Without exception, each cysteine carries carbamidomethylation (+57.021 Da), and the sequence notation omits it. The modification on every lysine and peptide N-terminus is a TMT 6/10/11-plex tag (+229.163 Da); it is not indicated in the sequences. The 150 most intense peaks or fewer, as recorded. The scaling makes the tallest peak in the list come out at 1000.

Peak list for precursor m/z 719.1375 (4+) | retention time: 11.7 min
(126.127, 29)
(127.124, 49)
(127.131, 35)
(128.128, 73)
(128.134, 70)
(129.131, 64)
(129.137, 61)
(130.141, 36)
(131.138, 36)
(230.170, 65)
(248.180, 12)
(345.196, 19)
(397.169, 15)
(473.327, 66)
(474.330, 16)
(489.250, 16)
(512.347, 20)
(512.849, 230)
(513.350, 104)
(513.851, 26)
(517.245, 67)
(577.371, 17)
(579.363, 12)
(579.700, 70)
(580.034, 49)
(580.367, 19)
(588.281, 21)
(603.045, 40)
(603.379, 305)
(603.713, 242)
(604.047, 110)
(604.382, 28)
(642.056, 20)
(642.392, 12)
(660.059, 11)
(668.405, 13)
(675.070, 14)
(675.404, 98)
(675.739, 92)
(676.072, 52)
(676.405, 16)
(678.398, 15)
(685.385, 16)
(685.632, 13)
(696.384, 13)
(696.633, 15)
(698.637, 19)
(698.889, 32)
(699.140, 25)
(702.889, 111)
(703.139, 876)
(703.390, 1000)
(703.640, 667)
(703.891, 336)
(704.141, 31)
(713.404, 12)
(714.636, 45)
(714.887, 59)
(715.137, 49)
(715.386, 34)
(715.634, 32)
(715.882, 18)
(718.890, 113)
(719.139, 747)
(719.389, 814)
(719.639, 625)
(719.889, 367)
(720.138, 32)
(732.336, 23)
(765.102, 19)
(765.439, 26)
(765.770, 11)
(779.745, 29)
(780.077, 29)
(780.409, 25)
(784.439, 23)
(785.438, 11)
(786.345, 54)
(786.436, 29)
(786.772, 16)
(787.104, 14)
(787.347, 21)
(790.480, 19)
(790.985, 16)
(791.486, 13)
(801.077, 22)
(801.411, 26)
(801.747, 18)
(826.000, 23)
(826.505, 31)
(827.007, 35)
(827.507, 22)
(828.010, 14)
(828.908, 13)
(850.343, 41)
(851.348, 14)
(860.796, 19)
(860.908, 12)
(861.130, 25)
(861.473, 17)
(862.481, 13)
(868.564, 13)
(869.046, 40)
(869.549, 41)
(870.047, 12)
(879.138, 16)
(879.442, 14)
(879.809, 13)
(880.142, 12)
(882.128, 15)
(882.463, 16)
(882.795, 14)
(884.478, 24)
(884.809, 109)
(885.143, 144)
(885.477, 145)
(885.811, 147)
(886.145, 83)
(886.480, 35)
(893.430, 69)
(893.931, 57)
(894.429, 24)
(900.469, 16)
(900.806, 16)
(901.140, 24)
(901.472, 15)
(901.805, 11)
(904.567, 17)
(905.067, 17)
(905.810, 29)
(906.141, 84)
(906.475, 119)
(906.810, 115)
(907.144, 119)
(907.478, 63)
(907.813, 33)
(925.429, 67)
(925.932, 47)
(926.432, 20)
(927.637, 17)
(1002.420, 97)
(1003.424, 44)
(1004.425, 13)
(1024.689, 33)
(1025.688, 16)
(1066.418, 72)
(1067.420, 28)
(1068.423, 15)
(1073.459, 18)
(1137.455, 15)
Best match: DGDAM(+15.99)DTDAPKEEPPKPK (99%)
Calculated mass: 2872.5300 Da | Share of listed intensity explained: 76% | Bond coverage: 10 of 17 | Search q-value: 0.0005 | Protein's organism: Chaetomium thermophilum | Neutral mass: 2872.521 Da
Peak labels: reporter ion (126.127) | reporter ion (127.124) | reporter ion (127.131) | reporter ion (128.128) | reporter ion (128.134) | reporter ion (129.131) | reporter ion (129.137) | reporter ion (130.141) | reporter ion (131.138) | cleaved tag (230.170) | b1 (345.196) | y2 (473.327) | y2 iso1 (474.330) | a3 (489.250) | y5++ (512.849) | y5++ iso1 (513.350) | y5++ iso2 (513.851) | b3 (517.245) | y6++ (577.371) | y9+++ (579.700) | y9+++ iso1 (580.034) | y9+++ iso2 (580.367) | b4 (588.281) | y10+++ (603.379) | y10+++ iso1 (603.713) | y10+++ iso2 (604.047) | y10+++ iso3 (604.382) | y12+++ (675.404) | y12+++ iso1 (675.739) | y12+++ iso2 (676.072) | y12+++ iso3 (676.405) | precursor-CH4SO++++ (703.139) | precursor-CH4SO++++ iso1 (703.390) | precursor-CH4SO++++ iso2 (703.640) | precursor-CH4SO++++ iso3 (703.891) | internal-PKEE (713.404) | precursor-H2O++++ (714.636) | precursor-NH3++++ (714.887) | precursor-NH3++++ iso1 (715.137) | precursor-NH3++++ iso2 (715.386) | precursor-NH3++++ iso3 (715.634) | precursor++++ (719.139) | precursor++++ iso1 (719.389) | precursor++++ iso2 (719.639) | precursor++++ iso3 (719.889) | b6-CH4SO (786.345) | y15+++ (786.436) | y15+++ iso1 (786.772) | y15+++ iso2 (787.104) | b16+++ (801.077) | b16+++ iso1 (801.411) | b16+++ iso2 (801.747) | b6 (850.343) | b6 iso1 (851.348) | b12++ (860.908) | y9++ (869.046) | y9++ iso1 (869.549) | y9++ iso2 (870.047) | y10++ (904.567) | y10++ iso1 (905.067) | b13++ (925.429) | b13++ iso1 (925.932) | b13++ iso2 (926.432) | y4 (927.637) | b8-CH4SO (1002.420) | b8-CH4SO iso1 (1003.424) | b8-CH4SO iso2 (1004.425) | y5 (1024.689) | y5 iso1 (1025.688) | b8 (1066.418) | b8 iso1 (1067.420) | b8 iso2 (1068.423) | b9-CH4SO (1073.459) | b9 (1137.455)

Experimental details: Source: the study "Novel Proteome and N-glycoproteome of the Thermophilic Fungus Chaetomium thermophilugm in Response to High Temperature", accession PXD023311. Sample from Thermochaetoides thermophila. The protein sample was treated with trypsin for digestion. The instrument was Q Exactive Plus, and the fragmentation method was HCD.